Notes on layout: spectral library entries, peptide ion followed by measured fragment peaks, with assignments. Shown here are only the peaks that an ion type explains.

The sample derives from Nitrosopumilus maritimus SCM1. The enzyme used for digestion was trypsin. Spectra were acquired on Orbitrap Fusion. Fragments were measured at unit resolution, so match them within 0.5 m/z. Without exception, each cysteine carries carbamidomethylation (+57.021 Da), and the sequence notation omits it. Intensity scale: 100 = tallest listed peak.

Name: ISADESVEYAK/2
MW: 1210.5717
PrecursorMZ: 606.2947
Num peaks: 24
129.14 4 y1-18
147.10 7 y1
173.11 37 a2
183.13 19 b2-18
201.16 36 b2
218.17 11 y2
254.15 12 b3-18
381.25 17 y3
387.22 5 b4
510.27 18 y4
609.37 9 y5
696.43 25 y6
697.35 8 y6 isotope
807.45 5 y7-18
825.50 26 y7
826.46 13 y7 isotope
940.48 40 y8
941.45 25 y8 isotope
993.42 7 y9-18
1011.54 73 y9
1012.54 41 y9 isotope
1080.48 8 y10-18
1098.58 100 y10
1099.54 66 y10 isotope
How sure: confident, 99%